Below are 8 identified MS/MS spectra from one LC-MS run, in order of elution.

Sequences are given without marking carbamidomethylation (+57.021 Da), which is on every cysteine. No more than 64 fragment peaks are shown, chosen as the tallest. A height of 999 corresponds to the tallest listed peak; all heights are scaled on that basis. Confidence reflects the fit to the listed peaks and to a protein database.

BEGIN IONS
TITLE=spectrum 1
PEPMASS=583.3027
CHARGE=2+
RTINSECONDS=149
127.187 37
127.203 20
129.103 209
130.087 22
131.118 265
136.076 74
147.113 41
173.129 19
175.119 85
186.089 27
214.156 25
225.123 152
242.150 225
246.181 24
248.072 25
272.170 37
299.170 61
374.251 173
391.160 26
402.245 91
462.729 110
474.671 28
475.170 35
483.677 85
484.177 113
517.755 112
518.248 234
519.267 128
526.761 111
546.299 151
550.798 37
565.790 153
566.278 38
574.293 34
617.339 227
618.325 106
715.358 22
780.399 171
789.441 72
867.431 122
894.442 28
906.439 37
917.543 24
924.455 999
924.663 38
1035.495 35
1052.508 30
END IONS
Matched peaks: y1 = 175.119, y3 = 374.251, y5 = 546.299, y6 = 617.339, y7 = 780.399, y8 = 867.431, y9 = 924.455, y9++ = 462.729, y10 = 1052.508, y10++ = 526.761, b2 = 242.150, b3 = 299.170, y9-H2O = 906.439, y10-NH3 = 1035.495, y10-H2O++ = 517.755, y10-NH3++ = 518.248, b2-NH3 = 225.123, a2 = 214.156, parent-H2O++ = 574.293, int QG = 186.089, Imm-Y = 136.076
Candidates:
1. LQGSYAGDKAR (0.99)
Matched intensity: 65%

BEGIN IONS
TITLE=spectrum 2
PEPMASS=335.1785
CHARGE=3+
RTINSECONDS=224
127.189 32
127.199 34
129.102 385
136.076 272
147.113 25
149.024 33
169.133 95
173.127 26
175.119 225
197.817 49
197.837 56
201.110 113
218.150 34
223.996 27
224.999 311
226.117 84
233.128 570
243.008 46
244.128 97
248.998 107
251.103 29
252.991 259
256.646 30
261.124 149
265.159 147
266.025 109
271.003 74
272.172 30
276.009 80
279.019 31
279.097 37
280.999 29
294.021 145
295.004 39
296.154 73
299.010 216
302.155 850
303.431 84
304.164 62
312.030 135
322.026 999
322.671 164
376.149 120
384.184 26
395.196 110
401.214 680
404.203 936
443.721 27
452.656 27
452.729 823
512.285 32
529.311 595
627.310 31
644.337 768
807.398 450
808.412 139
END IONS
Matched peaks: y1 = 175.119, y2 = 304.164, y3 = 401.214, y3++ = 201.110, y4 = 529.311, y4++ = 265.159, y5 = 644.337, y5++ = 322.671, y6 = 807.398, y6++ = 404.203, y7++ = 452.729, b5++ = 302.155, y3-NH3 = 384.184, y4-NH3 = 512.285, y4-NH3++ = 256.646, y5-NH3 = 627.310, y6-H2O++ = 395.196, y7-H2O++ = 443.721, a2 = 169.133, int PY-CO = 233.128, int DK = 244.128, int YD-CO = 251.103, int PY = 261.124, int YD = 279.097, int PYD = 376.149, Imm-Y = 136.076
Candidates:
1. VPYDKPER (0.99)
Matched intensity: 67%

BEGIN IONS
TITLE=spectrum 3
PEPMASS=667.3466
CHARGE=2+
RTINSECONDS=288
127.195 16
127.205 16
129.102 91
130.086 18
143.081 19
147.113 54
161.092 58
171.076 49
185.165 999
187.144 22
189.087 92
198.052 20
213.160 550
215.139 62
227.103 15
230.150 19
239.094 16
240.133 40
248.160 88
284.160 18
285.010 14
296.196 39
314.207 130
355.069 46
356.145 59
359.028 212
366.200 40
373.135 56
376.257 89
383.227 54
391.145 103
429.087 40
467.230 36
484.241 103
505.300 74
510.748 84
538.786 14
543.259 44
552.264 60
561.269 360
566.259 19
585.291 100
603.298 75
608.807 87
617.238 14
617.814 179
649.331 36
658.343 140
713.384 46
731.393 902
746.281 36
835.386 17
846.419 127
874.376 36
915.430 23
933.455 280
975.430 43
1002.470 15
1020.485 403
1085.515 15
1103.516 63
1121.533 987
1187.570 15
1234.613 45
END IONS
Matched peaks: y1 = 147.113, y2 = 248.160, y3 = 376.257, y4 = 505.300, y6 = 731.393, y6++ = 366.200, y7 = 846.419, y8 = 933.455, y8++ = 467.230, y9 = 1020.485, y9++ = 510.748, y10 = 1121.533, y10++ = 561.269, y11 = 1234.613, y11++ = 617.814, b2 = 213.160, b3 = 314.207, b6 = 603.298, b11 = 1187.570, y1-H2O = 129.102, y1-NH3 = 130.086, y2-H2O = 230.150, y6-H2O = 713.384, y9-H2O = 1002.470, y10-H2O = 1103.516, y10-H2O++ = 552.264, y11-H2O++ = 608.807, b3-H2O = 296.196, b4-H2O = 383.227, b6-H2O = 585.291, a2 = 185.165, parent-H2O++ = 658.343, int TS-CO = 161.092, int TS-H2O = 171.076, int LT-CO = 187.144, int TS = 189.087, int LT = 215.139, int PE = 227.103, int PEE = 356.145, int TSSD = 391.145, int PEEK = 484.241
Candidates:
1. VLTSSDPEEKTK (0.99)
Matched intensity: 89%

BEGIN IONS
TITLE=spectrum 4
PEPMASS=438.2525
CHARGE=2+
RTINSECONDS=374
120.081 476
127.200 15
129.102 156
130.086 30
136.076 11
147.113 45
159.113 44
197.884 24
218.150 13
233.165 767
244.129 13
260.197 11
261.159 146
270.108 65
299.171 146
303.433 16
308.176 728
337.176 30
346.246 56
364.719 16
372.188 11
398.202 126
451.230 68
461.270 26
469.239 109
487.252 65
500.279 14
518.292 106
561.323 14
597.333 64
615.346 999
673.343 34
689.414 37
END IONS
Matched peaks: y1 = 147.113, y2 = 218.150, y3 = 346.246, y4 = 461.270, y5 = 518.292, y6 = 615.346, y6++ = 308.176, y7++ = 364.719, b2 = 261.159, y1-H2O = 129.102, y1-NH3 = 130.086, y5-H2O = 500.279, y6-H2O = 597.333, y6-H2O++ = 299.171, a2 = 233.165, int DK = 244.129, int PGD = 270.108, int GDKA = 372.188, int PGDK = 398.202, int PGDKA = 469.239, Imm-F = 120.081
Candidates:
1. FLPGDKAK (0.99)
Matched intensity: 92%

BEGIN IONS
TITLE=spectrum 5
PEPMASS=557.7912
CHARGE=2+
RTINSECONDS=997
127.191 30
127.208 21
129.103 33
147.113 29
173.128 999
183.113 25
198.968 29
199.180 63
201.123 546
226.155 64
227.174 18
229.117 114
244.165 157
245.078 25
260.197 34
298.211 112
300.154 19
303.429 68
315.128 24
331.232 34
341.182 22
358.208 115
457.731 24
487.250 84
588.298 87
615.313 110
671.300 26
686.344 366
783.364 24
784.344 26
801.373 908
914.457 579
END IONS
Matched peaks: y1 = 147.113, y2 = 244.165, y3 = 358.208, y4 = 487.250, y5 = 615.313, y6 = 686.344, y7 = 801.373, y8 = 914.457, y8++ = 457.731, b2 = 201.123, y1-H2O = 129.103, y2-H2O = 226.155, y3-NH3 = 341.182, y7-H2O = 783.364, y7-NH3 = 784.344, b2-H2O = 183.113, a2 = 173.128, int LI-CO = 199.180, int LI = 227.174, int ID = 229.117, int IDA = 300.154, int DAQ = 315.128
Candidates:
1. SLIDAQENPK (0.99)
Matched intensity: 90%

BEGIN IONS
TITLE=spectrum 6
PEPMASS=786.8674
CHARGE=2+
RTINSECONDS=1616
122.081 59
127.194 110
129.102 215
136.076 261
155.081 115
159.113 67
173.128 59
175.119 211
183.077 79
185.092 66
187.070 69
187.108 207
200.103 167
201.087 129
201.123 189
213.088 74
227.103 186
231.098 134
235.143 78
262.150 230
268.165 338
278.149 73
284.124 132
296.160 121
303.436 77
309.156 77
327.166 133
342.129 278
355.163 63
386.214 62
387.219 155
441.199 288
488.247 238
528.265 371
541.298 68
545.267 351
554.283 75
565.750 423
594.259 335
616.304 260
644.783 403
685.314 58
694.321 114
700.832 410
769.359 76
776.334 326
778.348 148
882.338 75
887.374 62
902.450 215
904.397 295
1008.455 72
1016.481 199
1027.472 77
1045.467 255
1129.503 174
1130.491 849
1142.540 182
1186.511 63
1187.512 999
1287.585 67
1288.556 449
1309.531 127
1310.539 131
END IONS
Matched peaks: y1 = 175.119, y2 = 262.150, y10 = 1129.503, y11 = 1186.511, y12 = 1287.585, b2 = 187.108, b4 = 387.219, b6 = 541.298, y13-NH3++ = 685.314, b3-H2O = 268.165, a2 = 159.113, parent-NH3++ = 778.348
Candidates:
1. VSVTGPEQCAGPQSR (0.90)
Matched intensity: 14%

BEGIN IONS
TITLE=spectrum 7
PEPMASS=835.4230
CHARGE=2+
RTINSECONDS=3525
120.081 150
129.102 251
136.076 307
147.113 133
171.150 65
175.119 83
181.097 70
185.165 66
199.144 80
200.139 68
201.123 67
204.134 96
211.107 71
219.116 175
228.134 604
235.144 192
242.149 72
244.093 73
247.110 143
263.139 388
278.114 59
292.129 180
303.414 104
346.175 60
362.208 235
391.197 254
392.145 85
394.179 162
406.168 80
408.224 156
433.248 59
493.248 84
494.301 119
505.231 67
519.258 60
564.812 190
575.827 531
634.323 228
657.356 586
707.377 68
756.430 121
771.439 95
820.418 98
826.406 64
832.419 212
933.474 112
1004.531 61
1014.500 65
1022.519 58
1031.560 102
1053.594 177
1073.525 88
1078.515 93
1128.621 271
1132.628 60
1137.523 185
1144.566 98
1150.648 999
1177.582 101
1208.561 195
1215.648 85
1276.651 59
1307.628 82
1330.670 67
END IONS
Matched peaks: y1 = 147.113, y2 = 204.134, y6 = 634.323, y8 = 832.419, y9 = 933.474, y11 = 1137.523, y12 = 1208.561, y13 = 1307.628, b2 = 263.139, b3 = 362.208, y1-H2O = 129.102, y5-H2O = 519.258, y11-CH4SO = 1073.525, y12-CH4SO = 1144.566, b12-CH4SO = 1215.648, a2 = 235.144, parent-NH3++ = 826.406, int VAG = 228.134, int GEG = 244.093, int TPF = 346.175, Imm-F = 120.081, Imm-Y = 136.076
Candidates:
1. YVVVAGM[Oxidation]TPTPFGEGK isolated at M+1 (0.90)
Matched intensity: 39%

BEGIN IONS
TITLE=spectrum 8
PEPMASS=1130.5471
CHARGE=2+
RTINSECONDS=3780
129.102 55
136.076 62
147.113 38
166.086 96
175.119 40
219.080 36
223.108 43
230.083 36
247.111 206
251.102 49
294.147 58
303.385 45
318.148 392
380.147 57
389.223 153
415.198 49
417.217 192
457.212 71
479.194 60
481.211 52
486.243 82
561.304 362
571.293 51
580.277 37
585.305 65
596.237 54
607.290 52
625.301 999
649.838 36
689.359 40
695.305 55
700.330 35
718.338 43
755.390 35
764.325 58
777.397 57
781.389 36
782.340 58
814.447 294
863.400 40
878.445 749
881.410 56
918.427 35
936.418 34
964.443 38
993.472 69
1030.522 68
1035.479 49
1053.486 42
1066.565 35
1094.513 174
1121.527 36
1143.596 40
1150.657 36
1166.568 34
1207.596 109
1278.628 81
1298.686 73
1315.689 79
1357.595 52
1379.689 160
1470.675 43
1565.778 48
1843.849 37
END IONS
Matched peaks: y1 = 147.113, y2 = 294.147, y3 = 457.212, y5 = 625.301, y7 = 781.389, y8 = 878.445, y9 = 993.472, y10 = 1094.513, y11 = 1207.596, y12 = 1278.628, y13 = 1379.689, y15 = 1565.778, y17 = 1843.849, b2 = 247.111, b3 = 318.148, b4 = 417.217, b5 = 580.277, b6 = 695.305, b7 = 782.340, b8 = 881.410, b10 = 1053.486, b11 = 1166.568, y1-H2O = 129.102, y5-CH4SO = 561.304, y8-CH4SO = 814.447, y10-CH4SO = 1030.522, y11-CH4SO = 1143.596, y13-CH4SO = 1315.689, b7-CH4SO = 718.338, b7-H2O = 764.325, b8-H2O = 863.400, b9-H2O = 964.443, b10-H2O = 1035.479, a4 = 389.223, parent-H2O++ = 1121.527, int M[Oxidation]A = 219.080, int PAYM[Oxidation] = 479.194, int M[Oxidation]AVY = 481.211, int PGVPAY = 585.305, Imm-Y = 136.076
Candidates:
1. VM[Oxidation]AVYDSVTAITDPGVPAYM[Oxidation]K (0.99)
Matched intensity: 82%

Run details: Enzyme: trypsin. Fragmentation type: HCD.